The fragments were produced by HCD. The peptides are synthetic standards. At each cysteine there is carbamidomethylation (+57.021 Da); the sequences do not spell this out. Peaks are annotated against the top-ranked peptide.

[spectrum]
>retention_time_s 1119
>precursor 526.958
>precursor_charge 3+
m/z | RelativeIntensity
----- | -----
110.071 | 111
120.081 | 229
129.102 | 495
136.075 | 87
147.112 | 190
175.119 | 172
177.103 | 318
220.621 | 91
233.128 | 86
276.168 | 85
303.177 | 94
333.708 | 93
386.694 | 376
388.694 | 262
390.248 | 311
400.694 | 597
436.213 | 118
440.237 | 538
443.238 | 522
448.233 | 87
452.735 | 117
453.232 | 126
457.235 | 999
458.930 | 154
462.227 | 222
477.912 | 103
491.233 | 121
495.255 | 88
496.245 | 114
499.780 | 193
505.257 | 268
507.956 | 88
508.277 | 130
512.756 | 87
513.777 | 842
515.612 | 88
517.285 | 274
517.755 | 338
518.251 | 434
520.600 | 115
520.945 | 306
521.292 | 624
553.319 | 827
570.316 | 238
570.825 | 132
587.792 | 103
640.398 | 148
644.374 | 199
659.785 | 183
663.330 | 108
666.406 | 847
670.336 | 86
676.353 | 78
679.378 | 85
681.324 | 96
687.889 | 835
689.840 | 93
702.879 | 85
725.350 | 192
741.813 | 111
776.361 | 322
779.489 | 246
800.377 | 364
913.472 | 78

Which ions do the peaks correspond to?
* 110.071 = imm. H
* 120.081 = imm. F
* 175.119 = y1
* 177.103 = a2
* 220.621 = y3^2+
* 303.177 = y2
* 333.708 = y5^2+
* 390.248 = y6^2+
* 400.694 = b7^2+
* 440.237 = y3
* 448.233 = b8-18^2+
* 457.235 = b8^2+
* 458.930 = y11^3+
* 513.777 = b9^2+
* 553.319 = y4
* 570.316 = b10^2+
* 644.374 = y10^2+
* 666.406 = y5
* 679.378 = y11-17^2+
* 687.889 = y11^2+
* 702.879 = b12^2+
* 779.489 = y6
* 800.377 = b7
* 913.472 = b8

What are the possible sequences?
GFSQRSHLLIHQR 99%